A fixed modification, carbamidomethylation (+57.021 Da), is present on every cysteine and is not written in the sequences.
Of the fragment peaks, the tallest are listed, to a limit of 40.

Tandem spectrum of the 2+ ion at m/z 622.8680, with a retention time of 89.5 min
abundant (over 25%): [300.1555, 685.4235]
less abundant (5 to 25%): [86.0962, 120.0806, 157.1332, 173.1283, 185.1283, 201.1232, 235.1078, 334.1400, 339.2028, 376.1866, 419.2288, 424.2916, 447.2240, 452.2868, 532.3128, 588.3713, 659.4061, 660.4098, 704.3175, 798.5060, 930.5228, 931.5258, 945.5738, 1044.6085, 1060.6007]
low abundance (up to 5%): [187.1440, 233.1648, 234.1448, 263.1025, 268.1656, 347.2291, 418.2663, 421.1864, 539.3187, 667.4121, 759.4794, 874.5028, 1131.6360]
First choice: LADFIPGLALSK
Confidence in the match: 0.99
Mods: none; Chemical formula: C59H97N13O16; Calculated mass: 1243.7176 Da; Mass error: +3.1 ppm; Matched intensity: 78%; Bond coverage: 9 of 11; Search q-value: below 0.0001; Species: Pisum sativum
Annotated peaks:
y7	685.4235
b3	300.1555
a4	419.2288
b4	447.2240
y10	1060.6007
a2	157.1332
y8	798.5060
int. PGLA	339.2028
immonium L/I	86.0962
int. PGLAL	452.2868
b2	185.1283
int. ADF	334.1400
y9	945.5738
int. LS-CO	173.1283
int. DF-CO	235.1078
y6	588.3713
int. LS	201.1232
immonium F	120.0806
int. DFI	376.1866
y4	418.2663
int. PGLALS	539.3187
y7-H2O	667.4121
y11	1131.6360
int. DF	263.1025
y3	347.2291
int. IPG	268.1656
y2	234.1448

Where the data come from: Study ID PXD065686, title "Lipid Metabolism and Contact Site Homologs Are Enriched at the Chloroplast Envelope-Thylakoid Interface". This sample is of Lathyrus oleraceus origin. Proteolysis was carried out with trypsin. Analysis was carried out on Orbitrap Eclipse.